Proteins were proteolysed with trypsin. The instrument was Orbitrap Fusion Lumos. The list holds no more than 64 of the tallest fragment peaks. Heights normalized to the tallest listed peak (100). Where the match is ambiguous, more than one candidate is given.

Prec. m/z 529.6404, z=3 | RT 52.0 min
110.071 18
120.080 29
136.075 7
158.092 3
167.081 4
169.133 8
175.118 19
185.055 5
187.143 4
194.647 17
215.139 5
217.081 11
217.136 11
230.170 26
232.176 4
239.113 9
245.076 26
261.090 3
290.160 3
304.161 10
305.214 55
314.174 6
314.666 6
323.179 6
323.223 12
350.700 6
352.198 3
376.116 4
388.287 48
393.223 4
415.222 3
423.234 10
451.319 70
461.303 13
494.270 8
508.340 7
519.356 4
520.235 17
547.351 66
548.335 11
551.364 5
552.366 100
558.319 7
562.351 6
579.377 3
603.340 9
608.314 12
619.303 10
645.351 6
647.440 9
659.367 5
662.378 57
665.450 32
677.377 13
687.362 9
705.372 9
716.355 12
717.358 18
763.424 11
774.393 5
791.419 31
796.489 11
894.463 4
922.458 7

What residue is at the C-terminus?
Lysine, written K.

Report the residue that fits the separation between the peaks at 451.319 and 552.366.
The residue mass of threonine (T) is 101.048, which matches the gap of 101.047.

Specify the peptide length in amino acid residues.
8 amino acid residues.

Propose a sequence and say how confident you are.
NK(tmtpro)DEMLTK(tmtpro), probability 99%

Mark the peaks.
187.143 (LT-CO internal) | 215.139 (LT internal) | 217.081 (DE-CO internal) | 245.076 (DE internal) | 261.090 (EM internal) | 305.214 (intact tag) | 323.179 (b3-NH3++) | 376.116 (DEM internal) | 451.319 (y1) | 519.356 (a2) | 547.351 (b2) | 548.335 (K(tmtpro)D internal) | 552.366 (y2) | 645.351 (b3-NH3) | 647.440 (y3-H2O) | 659.367 (K(tmtpro)DE-H2O internal) | 662.378 (b3) | 665.450 (y3) | 677.377 (K(tmtpro)DE internal) | 763.424 (a4) | 774.393 (b4-NH3) | 791.419 (b4) | 796.489 (y4) | 894.463 (a5) | 922.458 (b5)

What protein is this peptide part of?
Reticulocalbin-1 (Rcn1, Q05186), residues 289 to 296.